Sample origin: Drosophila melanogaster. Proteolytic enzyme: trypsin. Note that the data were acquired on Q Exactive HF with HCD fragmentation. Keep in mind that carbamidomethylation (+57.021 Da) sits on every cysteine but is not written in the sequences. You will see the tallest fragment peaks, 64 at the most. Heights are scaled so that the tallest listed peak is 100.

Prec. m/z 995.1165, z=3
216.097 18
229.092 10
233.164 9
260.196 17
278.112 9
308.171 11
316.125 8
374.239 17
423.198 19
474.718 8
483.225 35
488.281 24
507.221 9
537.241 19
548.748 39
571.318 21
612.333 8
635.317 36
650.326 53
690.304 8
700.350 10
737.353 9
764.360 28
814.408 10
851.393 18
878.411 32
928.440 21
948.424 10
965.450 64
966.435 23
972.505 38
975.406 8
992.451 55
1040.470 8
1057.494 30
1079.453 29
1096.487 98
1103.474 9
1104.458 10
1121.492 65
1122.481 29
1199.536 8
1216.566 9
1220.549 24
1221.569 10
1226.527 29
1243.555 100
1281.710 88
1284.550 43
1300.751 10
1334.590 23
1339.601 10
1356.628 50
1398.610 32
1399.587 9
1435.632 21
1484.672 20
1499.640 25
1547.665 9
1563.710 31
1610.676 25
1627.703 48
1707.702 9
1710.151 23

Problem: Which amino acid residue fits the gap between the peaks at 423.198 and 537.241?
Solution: The observed gap, 114.043, agrees with the residue mass of asparagine (N), 114.043.

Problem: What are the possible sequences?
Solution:
- GHLDNISNNMFIGATNYENNEM[Oxidation]NNIK	very strong

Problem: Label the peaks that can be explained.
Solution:
int TN: 216.10
int NN: 229.09
y2: 260.20
int NY: 278.11
b3: 308.17
int SNN: 316.13
y3: 374.24
b4: 423.20
b9-NH3²⁺: 474.72
b9²⁺: 483.23
y4: 488.28
b5: 537.24
b10²⁺: 548.75
y5-CH4SO: 571.32
y5: 635.32
b6: 650.33
b7: 737.35
y6: 764.36
y7-CH4SO: 814.41
b8: 851.39
y7: 878.41
b9-NH3: 948.42
b9: 965.45
y8-NH3: 975.41
y8: 992.45
y9-CH4SO: 1057.49
b10-NH3: 1079.45
b10: 1096.49
y9-H2O: 1103.47
y9-NH3: 1104.46
y9: 1121.49
y10-CH4SO: 1220.55
b11-NH3: 1226.53
b11: 1243.56
y10: 1284.55
y11-CH4SO: 1334.59
b12-NH3: 1339.60
b12: 1356.63
y11: 1398.61
b14: 1484.67
y12: 1499.64
y14-CH4SO: 1563.71
y14-NH3: 1610.68
y14: 1627.70

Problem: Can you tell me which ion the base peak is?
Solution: m/z 1243.555 = b11; the first 11 residues (GHLDNISNNMF), charge 1+.

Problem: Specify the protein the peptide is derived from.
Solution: Aconitate hydratase, mitochondrial (mAcon1, Q9VIE8), residues 616 to 641.

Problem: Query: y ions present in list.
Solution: y2, y3, y4, y5, y6, y7, y8, y9, y10, y11, y12 and y14.

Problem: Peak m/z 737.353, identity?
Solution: Peak at m/z 737.353, assigned b7: the first 7 residues (GHLDNIS), charge 1+.